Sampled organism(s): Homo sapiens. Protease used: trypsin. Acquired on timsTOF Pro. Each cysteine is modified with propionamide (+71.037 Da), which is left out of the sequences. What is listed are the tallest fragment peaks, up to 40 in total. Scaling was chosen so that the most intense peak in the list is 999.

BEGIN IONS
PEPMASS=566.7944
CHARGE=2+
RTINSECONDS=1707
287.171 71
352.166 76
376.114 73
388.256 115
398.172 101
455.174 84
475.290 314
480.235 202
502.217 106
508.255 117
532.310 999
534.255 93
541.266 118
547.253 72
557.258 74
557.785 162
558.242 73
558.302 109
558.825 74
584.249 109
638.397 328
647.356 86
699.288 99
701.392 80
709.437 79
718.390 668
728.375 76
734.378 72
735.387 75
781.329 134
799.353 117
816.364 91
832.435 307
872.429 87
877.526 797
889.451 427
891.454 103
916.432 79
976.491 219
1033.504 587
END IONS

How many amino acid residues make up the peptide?
Peptide length = 12 residues.

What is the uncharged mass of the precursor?
Neutral mass = 2 × (m/z − 1.00728) = 1131.574 Da.

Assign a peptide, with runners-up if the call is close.
VGSGNWGSAVAK
Est. probability: 99%

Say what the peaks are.
532.310: y6, 718.390: y7, 1033.504: y11, 889.451: y9, 475.290: y5, 832.435: y8, 976.491: y10, 480.235: y10-NH3++, 557.785: prec-H2O++, 508.255: y11-H2O++, 388.256: y4, 584.249: b6-NH3, 398.172: b5-NH3, 816.364: b9, 872.429: y9-NH3

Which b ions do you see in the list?
b9.

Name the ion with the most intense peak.
It is y6 at m/z 532.310: the last 6 residues (GSAVAK), charge 1+.